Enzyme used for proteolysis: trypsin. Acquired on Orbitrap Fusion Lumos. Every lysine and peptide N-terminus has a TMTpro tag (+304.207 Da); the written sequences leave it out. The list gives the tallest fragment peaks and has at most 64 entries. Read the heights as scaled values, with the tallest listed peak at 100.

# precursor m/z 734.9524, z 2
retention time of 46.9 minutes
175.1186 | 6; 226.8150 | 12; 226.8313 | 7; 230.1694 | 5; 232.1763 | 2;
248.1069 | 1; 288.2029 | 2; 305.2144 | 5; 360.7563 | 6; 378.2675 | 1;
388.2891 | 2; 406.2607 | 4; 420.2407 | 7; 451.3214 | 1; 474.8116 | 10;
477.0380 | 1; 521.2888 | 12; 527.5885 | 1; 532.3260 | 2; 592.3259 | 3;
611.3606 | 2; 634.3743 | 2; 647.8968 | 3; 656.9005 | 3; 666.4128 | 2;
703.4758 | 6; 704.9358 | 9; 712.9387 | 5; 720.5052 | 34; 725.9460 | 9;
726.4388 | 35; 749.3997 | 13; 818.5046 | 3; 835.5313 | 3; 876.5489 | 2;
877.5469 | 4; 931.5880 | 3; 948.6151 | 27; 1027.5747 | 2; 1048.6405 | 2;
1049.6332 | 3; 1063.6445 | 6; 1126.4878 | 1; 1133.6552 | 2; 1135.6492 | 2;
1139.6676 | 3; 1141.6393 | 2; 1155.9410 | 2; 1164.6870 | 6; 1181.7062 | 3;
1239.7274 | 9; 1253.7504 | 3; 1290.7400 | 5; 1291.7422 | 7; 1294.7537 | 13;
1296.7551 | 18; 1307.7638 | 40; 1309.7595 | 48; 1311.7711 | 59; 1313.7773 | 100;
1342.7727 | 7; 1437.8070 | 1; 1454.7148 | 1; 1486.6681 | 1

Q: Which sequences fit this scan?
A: TDIDKIR, probability 0.99

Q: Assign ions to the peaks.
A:
175.1186	y1 +R
288.2029	y2 +I
720.5052	y3 +K
835.5313	y4 +D
948.6151	y5 +I
474.8116	y5(2+)
1063.6445	y6 +D
532.3260	y6(2+)
406.2607	b1 +T
521.2888	b2 +D
634.3743	b3 +I
749.3997	b4 +D
1181.7062	b5 +K
647.8968	b6(2+) +I
703.4758	y3-NH3
818.5046	y4-NH3
931.5880	y5-NH3
378.2675	a1
725.9460	prec-H2O(2+)
726.4388	prec-NH3(2+)
305.2144	whole tag

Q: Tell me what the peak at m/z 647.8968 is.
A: You are looking at b6(2+) at m/z 647.8968, which corresponds to the first 6 residues (TDIDKI), charge 2+.

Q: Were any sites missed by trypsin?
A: Missed sites: 1, after K5.

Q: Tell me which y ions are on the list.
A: y1, y2, y3, y4, y5 and y6.